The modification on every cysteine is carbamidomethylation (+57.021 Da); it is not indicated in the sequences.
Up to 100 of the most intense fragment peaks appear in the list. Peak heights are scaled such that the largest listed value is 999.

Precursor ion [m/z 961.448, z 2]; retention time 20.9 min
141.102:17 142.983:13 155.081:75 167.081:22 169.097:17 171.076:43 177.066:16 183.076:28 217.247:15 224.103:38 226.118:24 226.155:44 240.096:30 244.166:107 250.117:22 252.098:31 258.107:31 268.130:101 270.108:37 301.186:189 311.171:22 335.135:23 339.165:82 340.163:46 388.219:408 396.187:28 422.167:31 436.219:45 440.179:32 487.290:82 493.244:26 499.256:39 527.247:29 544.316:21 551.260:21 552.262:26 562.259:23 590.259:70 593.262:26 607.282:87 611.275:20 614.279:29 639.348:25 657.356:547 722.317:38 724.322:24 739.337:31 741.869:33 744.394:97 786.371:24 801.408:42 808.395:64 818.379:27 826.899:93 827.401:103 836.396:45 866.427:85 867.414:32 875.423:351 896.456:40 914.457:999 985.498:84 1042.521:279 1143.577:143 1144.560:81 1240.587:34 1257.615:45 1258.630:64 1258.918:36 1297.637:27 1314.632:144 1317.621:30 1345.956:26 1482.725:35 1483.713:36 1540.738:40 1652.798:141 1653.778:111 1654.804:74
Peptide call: DGPP(ox)GPAGNTGAP(ox)GSP(ox)GVSGPK (confidence 0.75); else none of these (confidence 0.25)
Neutral mass: 1920.881 Da
Marked peaks:
* 914.46 = y10
* 657.36 = y7
* 388.22 = y4
* 875.42 = y20²⁺
* 1042.52 = y12
* 301.19 = y3
* 1314.63 = y15
* 1143.58 = y13
* 1652.80 = y19
* 244.17 = y2
* 827.40 = y19²⁺+i
* 268.13 = int GPP(ox)
* 744.39 = y8
* 826.90 = y19²⁺
* 866.43 = y20-H2O²⁺
* 985.50 = y11
* 339.17 = int P(ox)GPA
* 487.29 = y5
* 155.08 = int GP
* 590.26 = b7-H2O
* 340.16 = int PAGN
* 436.22 = int PP(ox)GPA
* 1257.62 = y14
* 226.16 = y2-H2O
* 171.08 = int P(ox)G
* 801.41 = y9
* 896.46 = y10-H2O
* 270.11 = b3
* 1482.73 = y17
* 1240.59 = y14-NH3
* 741.87 = y17²⁺
* 440.18 = b5
* 252.10 = b3-H2O
* 258.11 = int P(ox)GS
* 422.17 = b5-H2O
* 240.10 = int P(ox)GS-H2O
* 527.25 = int P(ox)GSP(ox)GV
* 396.19 = int P(ox)GPAG
* 818.38 = y19-NH3²⁺
* 493.24 = y11²⁺
* 639.35 = y7-H2O
* 226.12 = int GPA
* 544.32 = y6
* 169.10 = int PA
* 141.10 = int PA-CO

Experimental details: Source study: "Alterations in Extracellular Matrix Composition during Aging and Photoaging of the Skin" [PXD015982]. Sample origin: Homo sapiens. Conditions of this sample: material: skin, inner arm (sun-protected); extract: insoluble ECM fraction (CNBr digest). Enzyme used for proteolysis: trypsin. Instrument and fragmentation method: LTQ Orbitrap Velos, HCD.